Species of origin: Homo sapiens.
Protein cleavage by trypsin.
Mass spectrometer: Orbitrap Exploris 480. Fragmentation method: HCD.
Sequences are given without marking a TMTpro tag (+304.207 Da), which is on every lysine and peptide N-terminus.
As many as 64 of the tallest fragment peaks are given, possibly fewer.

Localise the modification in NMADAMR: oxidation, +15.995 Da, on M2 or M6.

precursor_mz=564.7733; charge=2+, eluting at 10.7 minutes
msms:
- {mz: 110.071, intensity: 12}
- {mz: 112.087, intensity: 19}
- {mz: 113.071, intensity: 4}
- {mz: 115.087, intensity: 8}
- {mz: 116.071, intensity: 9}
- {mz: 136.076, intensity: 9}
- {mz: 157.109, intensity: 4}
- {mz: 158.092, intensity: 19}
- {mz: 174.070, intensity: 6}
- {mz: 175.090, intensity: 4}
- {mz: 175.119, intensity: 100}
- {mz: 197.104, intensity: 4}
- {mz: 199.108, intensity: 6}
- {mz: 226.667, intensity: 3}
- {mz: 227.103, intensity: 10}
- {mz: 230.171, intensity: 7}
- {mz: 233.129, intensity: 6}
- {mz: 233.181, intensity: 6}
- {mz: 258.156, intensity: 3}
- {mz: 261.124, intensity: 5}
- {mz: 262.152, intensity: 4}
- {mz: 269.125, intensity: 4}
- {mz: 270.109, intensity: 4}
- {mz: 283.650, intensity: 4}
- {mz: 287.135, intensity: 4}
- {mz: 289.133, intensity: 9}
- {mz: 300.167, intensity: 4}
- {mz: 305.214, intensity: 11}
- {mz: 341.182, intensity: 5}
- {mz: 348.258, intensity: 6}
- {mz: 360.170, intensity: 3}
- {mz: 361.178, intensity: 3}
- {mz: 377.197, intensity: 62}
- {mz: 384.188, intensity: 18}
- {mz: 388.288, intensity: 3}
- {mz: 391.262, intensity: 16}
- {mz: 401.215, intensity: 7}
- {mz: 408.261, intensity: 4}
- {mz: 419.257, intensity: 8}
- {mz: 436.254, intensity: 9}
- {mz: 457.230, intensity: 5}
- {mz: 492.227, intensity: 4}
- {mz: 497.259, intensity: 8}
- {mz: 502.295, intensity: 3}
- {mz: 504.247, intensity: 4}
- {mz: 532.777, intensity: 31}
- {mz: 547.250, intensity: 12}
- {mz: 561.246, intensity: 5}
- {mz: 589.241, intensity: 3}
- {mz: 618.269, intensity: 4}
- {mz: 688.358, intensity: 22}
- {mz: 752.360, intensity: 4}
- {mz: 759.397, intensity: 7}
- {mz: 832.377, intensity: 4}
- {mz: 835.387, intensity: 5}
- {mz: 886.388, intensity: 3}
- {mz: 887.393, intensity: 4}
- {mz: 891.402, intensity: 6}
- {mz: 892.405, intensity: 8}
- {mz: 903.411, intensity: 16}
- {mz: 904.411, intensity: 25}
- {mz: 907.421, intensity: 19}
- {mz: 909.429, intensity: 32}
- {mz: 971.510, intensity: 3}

The modification sits at M2, so the peptide is NM[Oxidation]ADAMR. On the basis of y3+ at 377.197, y4+ at 492.227 and b4+ at 752.360, the site that fits is M2, not M6.

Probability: 0.95
Fragment ions:
m/z 175.12: y1+
m/z 377.20: y3+
m/z 532.78: prec-CH4SO++
m/z 688.36: b4-CH4SO+
m/z 158.09: y1-NH3+
m/z 112.09: imm. R-NH3
m/z 391.26: a1+
m/z 305.21: whole tag
m/z 289.13: y2-NH3+
m/z 419.26: b1+
m/z 759.40: b5-CH4SO+
m/z 752.36: b4+
m/z 492.23: y4+
m/z 157.11: y1-H2O+
m/z 360.17: y3-NH3+
m/z 502.30: b2-CH4SO+